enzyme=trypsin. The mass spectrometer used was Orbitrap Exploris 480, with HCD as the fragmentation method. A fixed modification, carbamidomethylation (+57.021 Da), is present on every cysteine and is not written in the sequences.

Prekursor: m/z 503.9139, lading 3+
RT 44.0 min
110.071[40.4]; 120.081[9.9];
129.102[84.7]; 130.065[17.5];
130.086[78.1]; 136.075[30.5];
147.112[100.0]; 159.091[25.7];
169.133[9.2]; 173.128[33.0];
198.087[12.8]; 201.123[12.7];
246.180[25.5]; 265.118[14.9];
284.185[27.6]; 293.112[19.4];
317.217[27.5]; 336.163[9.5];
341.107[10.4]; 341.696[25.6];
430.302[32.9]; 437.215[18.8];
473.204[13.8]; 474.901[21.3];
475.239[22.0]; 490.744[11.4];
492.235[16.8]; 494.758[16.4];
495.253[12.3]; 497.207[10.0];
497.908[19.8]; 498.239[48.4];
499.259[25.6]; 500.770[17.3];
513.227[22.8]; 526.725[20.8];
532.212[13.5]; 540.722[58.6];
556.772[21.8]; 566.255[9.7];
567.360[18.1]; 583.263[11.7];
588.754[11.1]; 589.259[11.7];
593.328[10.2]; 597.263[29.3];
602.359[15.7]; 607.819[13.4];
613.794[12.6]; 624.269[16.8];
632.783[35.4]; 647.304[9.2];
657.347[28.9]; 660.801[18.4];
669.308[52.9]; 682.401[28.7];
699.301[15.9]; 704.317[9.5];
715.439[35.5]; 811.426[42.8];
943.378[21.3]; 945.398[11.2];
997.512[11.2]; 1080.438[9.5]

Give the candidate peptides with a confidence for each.
SLT(-18.01)NDWEDHLAVK, 85%

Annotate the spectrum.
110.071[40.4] imm. H; 120.081[9.9] n/a;
129.102[84.7] y1-H2O; 130.065[17.5] n/a;
130.086[78.1] y1-NH3; 136.075[30.5] n/a;
147.112[100.0] y1; 159.091[25.7] imm. W;
169.133[9.2] n/a; 173.128[33.0] a2;
198.087[12.8] internal T(-18.01)N; 201.123[12.7] b2;
246.180[25.5] y2; 265.118[14.9] n/a;
284.185[27.6] y5^2; 293.112[19.4] n/a;
317.217[27.5] y3; 336.163[9.5] n/a;
341.107[10.4] n/a; 341.696[25.6] y6^2;
430.302[32.9] y4; 437.215[18.8] internal DHLA;
473.204[13.8] n/a; 474.901[21.3] y12^3;
475.239[22.0] y12^3 M+1; 490.744[11.4] y8-NH3^2;
492.235[16.8] n/a; 494.758[16.4] n/a;
495.253[12.3] n/a; 497.207[10.0] n/a;
497.908[19.8] precursor-H2O^3; 498.239[48.4] precursor-NH3^3;
499.259[25.6] y8^2; 500.770[17.3] n/a;
513.227[22.8] b5; 526.725[20.8] n/a;
532.212[13.5] b9-NH3^2; 540.722[58.6] b9^2;
556.772[21.8] y9^2; 566.255[9.7] n/a;
567.360[18.1] y5; 583.263[11.7] n/a;
588.754[11.1] b10-NH3^2; 589.259[11.7] b10-NH3^2 M+1;
593.328[10.2] n/a; 597.263[29.3] b10^2;
602.359[15.7] n/a; 607.819[13.4] n/a;
613.794[12.6] y10^2; 624.269[16.8] b11-NH3^2;
632.783[35.4] b11^2; 647.304[9.2] n/a;
657.347[28.9] n/a; 660.801[18.4] n/a;
669.308[52.9] n/a; 682.401[28.7] n/a;
699.301[15.9] n/a; 704.317[9.5] n/a;
715.439[35.5] n/a; 811.426[42.8] y7;
943.378[21.3] b8; 945.398[11.2] n/a;
997.512[11.2] y8; 1080.438[9.5] b9